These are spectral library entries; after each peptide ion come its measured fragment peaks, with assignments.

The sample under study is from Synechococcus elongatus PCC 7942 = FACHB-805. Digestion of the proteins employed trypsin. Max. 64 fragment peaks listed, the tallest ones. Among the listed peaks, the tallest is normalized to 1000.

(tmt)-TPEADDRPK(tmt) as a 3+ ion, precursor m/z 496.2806
248.181 ... 1000
230.170 ... 906 = intact tag
372.732 ... 659 = y(4)++
473.329 ... 515 = y(2)
247.160 ... 395
578.812 ... 310 = y(8)++
331.218 ... 298 = b(1)
315.219 ... 282 = y(3)++
743.377 ... 251 = b(5)
381.237 ... 225
666.863 ... 219
376.276 ... 208 = y(1)
245.181 ... 146
303.223 ... 134 = a(1)
557.313 ... 117 = b(3)
237.168 ... 115 = y(2)++
382.247 ... 103
255.109 ... 99
173.150 ... 95
404.269 ... 92
590.339 ... 92
287.192 ... 88
465.764 ... 74 = y(6)++
186.153 ... 72
407.279 ... 70
247.197 ... 68
175.119 ... 68
1178.605 ... 61
227.103 ... 60
1002.496 ... 59
272.136 ... 59
246.166 ... 54
110.072 ... 54
837.437 ... 53
475.314 ... 53
507.759 ... 49 = b(7)++
838.503 ... 48
115.087 ... 45
413.168 ... 45 = internal PEAD
379.241 ... 45
529.323 ... 45 = a(3)
478.322 ... 42
628.353 ... 41 = b(4)
858.414 ... 41
199.108 ... 41
406.250 ... 41
406.278 ... 40
319.211 ... 37
665.356 ... 37
364.220 ... 33 = y(4)-NH3++
306.706 ... 33 = y(3)-NH3++
493.762 ... 32
263.191 ... 31
273.177 ... 31
155.126 ... 30
644.848 ... 29
175.156 ... 29
112.087 ... 29 = immonium R-NH3
200.642 ... 29
999.497 ... 29
219.078 ... 29
875.438 ... 28
309.699 ... 28
188.160 ... 27
Match confidence: 0.99

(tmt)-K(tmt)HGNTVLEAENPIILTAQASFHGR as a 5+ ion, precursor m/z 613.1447
591.662 ... 1000
669.401 ... 493 = b(8)++
548.338 ... 453 = b(6)++
433.297 ... 421
632.354 ... 413
230.170 ... 364 = intact tag
604.880 ... 340 = b(7)++
248.181 ... 330
688.896 ... 309
974.482 ... 282 = y(9)
212.172 ... 279
175.119 ... 275 = y(1)
704.920 ... 267 = b(9)++
674.338 ... 254 = y(6)
498.803 ... 252 = b(5)++
769.442 ... 250 = b(10)++
183.149 ... 231 = internal PI-CO
826.462 ... 215 = b(11)++
1087.565 ... 184 = y(10)
603.300 ... 181 = y(5)
211.144 ... 177 = internal PI
546.382 ... 170
873.432 ... 162 = y(8)
110.072 ... 161 = immonium H
199.181 ... 152 = internal II-CO
534.340 ... 149
738.430 ... 149
802.395 ... 113 = y(7)
581.318 ... 112
484.806 ... 111
728.487 ... 110
510.270 ... 107
809.931 ... 103
562.983 ... 100
488.337 ... 99
376.276 ... 98
598.639 ... 97
845.480 ... 95
442.219 ... 92
484.764 ... 89
489.799 ... 88 = b(5)-H2O++
448.279 ... 88 = b(4)++
324.228 ... 86 = internal PII
1200.649 ... 84 = y(11)
227.176 ... 83 = internal II
232.141 ... 81 = y(2)
598.305 ... 80
487.744 ... 74 = y(9)++
120.081 ... 72 = immonium F
499.263 ... 70
808.929 ... 70
369.200 ... 68 = y(3)
516.267 ... 67 = y(4)
674.900 ... 62
817.949 ... 60 = b(11)-NH3++
463.260 ... 55
539.329 ... 55 = b(6)-H2O++
841.481 ... 54
572.311 ... 54
158.093 ... 54 = y(1)-NH3
547.841 ... 52
808.430 ... 52
514.331 ... 51
595.349 ... 50
Match confidence: 0.99

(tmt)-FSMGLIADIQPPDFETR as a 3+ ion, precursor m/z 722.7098
765.417 ... 1000 = b(5)
861.411 ... 719 = y(7)
652.333 ... 661 = b(4)
230.171 ... 496 = intact tag
787.415 ... 495
1064.566 ... 495 = b(8)
120.081 ... 456 = immonium F
552.278 ... 370 = y(4)
764.358 ... 273 = y(6)
175.119 ... 272 = y(1)
737.423 ... 254 = a(5)
248.181 ... 246
276.167 ... 235 = y(2)
201.124 ... 220 = internal DI-CO
376.276 ... 187
878.501 ... 182 = b(6)
136.076 ... 181
658.373 ... 177
219.134 ... 155
213.087 ... 147 = internal PD
110.072 ... 134
464.271 ... 133 = b(2)
587.335 ... 133
900.499 ... 120
595.311 ... 119 = b(3)
300.156 ... 118 = internal IAD
185.092 ... 114 = internal PD-CO
667.305 ... 105 = y(5)
132.102 ... 103
173.129 ... 102
963.463 ... 97
377.239 ... 97 = b(1)
431.209 ... 97 = y(7)++
971.536 ... 94
972.446 ... 92 = y(8)-NH3
216.098 ... 88
989.471 ... 86 = y(8)
159.092 ... 75
185.129 ... 75 = internal IA
229.119 ... 73 = internal DI
450.752 ... 66
167.082 ... 66
310.139 ... 65 = internal PPD
844.385 ... 65 = y(7)-NH3
215.140 ... 62
158.092 ... 61 = y(1)-NH3
429.267 ... 58
242.150 ... 58 = internal IQ
949.543 ... 58 = b(7)
256.093 ... 58
1101.604 ... 57
159.077 ... 56
327.130 ... 54
1244.627 ... 54
382.683 ... 54 = y(6)++
280.166 ... 52
243.134 ... 52
212.103 ... 51
759.420 ... 50
181.098 ... 50
217.134 ... 50
394.211 ... 49
199.072 ... 49
285.167 ... 49
Match confidence: 0.99

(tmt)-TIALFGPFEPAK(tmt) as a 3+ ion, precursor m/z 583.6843
544.366 ... 1000 = y(3)
628.423 ... 701 = b(4)
515.339 ... 699 = b(3)
120.081 ... 608 = immonium F
832.513 ... 525 = b(6)
376.276 ... 486 = y(1)
230.170 ... 474 = intact tag
447.313 ... 391 = y(2)
563.303 ... 375
217.134 ... 311 = internal PF-CO
878.446 ... 277
446.272 ... 235
775.492 ... 201 = b(5)
444.302 ... 200 = b(2)
561.299 ... 192
272.687 ... 178 = y(3)++
155.082 ... 175 = internal GP
416.234 ... 175
175.119 ... 162
331.218 ... 154 = b(1)
674.382 ... 151
676.387 ... 141
248.181 ... 127
245.129 ... 105 = internal PF
535.308 ... 100
655.398 ... 99 = y(4)-H2O
471.313 ... 87
374.172 ... 86 = internal PFE
673.408 ... 83 = y(4)
600.429 ... 82 = a(4)
274.155 ... 76
802.440 ... 71
747.497 ... 71 = a(5)
110.072 ... 69
487.344 ... 65 = a(3)
136.076 ... 60
245.181 ... 58
820.476 ... 57 = y(5)
277.118 ... 54 = internal FE
302.150 ... 52 = internal FGP
416.307 ... 52 = a(2)
141.102 ... 50
187.072 ... 49
648.392 ... 48
203.066 ... 47
343.254 ... 46
785.415 ... 46
300.156 ... 43
158.093 ... 43
197.128 ... 42
513.360 ... 41
159.077 ... 40
949.483 ... 39
763.418 ... 37
173.150 ... 36
181.097 ... 36
527.327 ... 33
873.478 ... 32
262.151 ... 32
176.160 ... 32
705.419 ... 31
315.259 ... 31
303.223 ... 31 = a(1)
400.276 ... 31
Match confidence: 0.99

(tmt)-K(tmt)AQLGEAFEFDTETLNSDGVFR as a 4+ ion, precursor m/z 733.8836
248.181 ... 1000
120.081 ... 593 = immonium F
716.914 ... 524 = b(9)++
578.859 ... 494 = b(7)++
230.170 ... 392 = intact tag
543.340 ... 337 = b(6)++
652.393 ... 293 = b(8)++
794.379 ... 265 = y(7)
110.072 ... 248
478.277 ... 248 = y(4)
724.720 ... 217
175.119 ... 214 = y(1)
797.446 ... 187
847.962 ... 179 = b(11)++
376.276 ... 146
136.076 ... 144
907.464 ... 131 = y(8)
724.384 ... 115
705.041 ... 113
197.129 ... 108
169.134 ... 105
1008.513 ... 97 = y(9)
578.291 ... 96
716.414 ... 94
680.336 ... 89 = y(6)
546.382 ... 87
577.956 ... 83
702.917 ... 80
853.986 ... 80
603.403 ... 80
638.396 ... 72
187.144 ... 68
617.418 ... 67
704.707 ... 67
185.129 ... 66
777.354 ... 66 = y(7)-NH3
952.049 ... 66
157.134 ... 64
529.342 ... 64
719.048 ... 64
213.087 ... 63
889.482 ... 62 = b(12)-H2O++
305.160 ... 58 = y(2)-NH3
478.818 ... 54 = b(5)++
433.297 ... 52
187.071 ... 51 = internal GE
593.304 ... 50 = y(5)
600.333 ... 49
728.044 ... 49
322.187 ... 48 = y(2)
217.082 ... 47 = internal DT
343.255 ... 47
159.092 ... 46
301.208 ... 45
158.093 ... 44 = y(1)-NH3
564.863 ... 43
450.308 ... 43 = b(4)++
718.713 ... 42
263.103 ... 41 = internal FD
415.251 ... 39
489.361 ... 39
789.477 ... 38
201.123 ... 38
277.118 ... 37 = internal FE
Match confidence: 0.99

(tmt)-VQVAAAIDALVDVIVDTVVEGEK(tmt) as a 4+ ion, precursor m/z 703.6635
769.477 ... 1000 = b(6)
562.340 ... 892 = y(3)
698.440 ... 821 = b(5)
691.382 ... 538 = y(4)
790.451 ... 514 = y(5)
627.403 ... 488 = b(4)
376.276 ... 431 = y(1)
385.242 ... 418
349.724 ... 390
300.156 ... 324 = internal AID
556.366 ... 313 = b(3)
441.784 ... 290
328.187 ... 289 = internal LVD
314.205 ... 278
1068.625 ... 266 = b(9)
534.816 ... 240
230.170 ... 232 = intact tag
997.588 ... 219 = b(8)
505.318 ... 190 = y(2)
457.297 ... 190 = b(2)
229.118 ... 187 = internal ID
215.103 ... 182 = internal VD
427.255 ... 155 = internal LVDV
314.171 ... 151 = internal VDV
298.140 ... 146 = internal VDT-H2O
499.297 ... 137
1105.594 ... 119 = y(8)
882.561 ... 111 = b(7)
213.160 ... 110 = internal LV
185.165 ... 110 = internal LV-CO
591.359 ... 108
371.193 ... 107 = internal AAID
201.124 ... 103 = internal TV
1204.663 ... 101 = y(9)
316.150 ... 93 = internal VDT
673.372 ... 92 = y(4)-H2O
185.129 ... 91 = internal AI
889.519 ... 86 = y(6)
399.224 ... 79 = internal DALV
157.134 ... 78 = internal AI-CO
990.566 ... 75 = y(7)
397.208 ... 68
329.239 ... 68 = b(1)
514.251 ... 67
187.108 ... 67 = internal VD-CO
187.072 ... 63 = internal DA
613.319 ... 59
411.224 ... 56
625.319 ... 55
415.219 ... 54 = internal VDTV
1181.709 ... 50 = b(10)
724.387 ... 47
399.260 ... 47
640.893 ... 45
510.292 ... 43
726.402 ... 43
278.687 ... 39
487.308 ... 37 = y(2)-H2O
217.082 ... 36 = internal DT
643.329 ... 35
1395.806 ... 34 = b(12)
429.235 ... 33 = internal IVDT
169.061 ... 33
528.370 ... 33 = a(3)
Match confidence: 0.99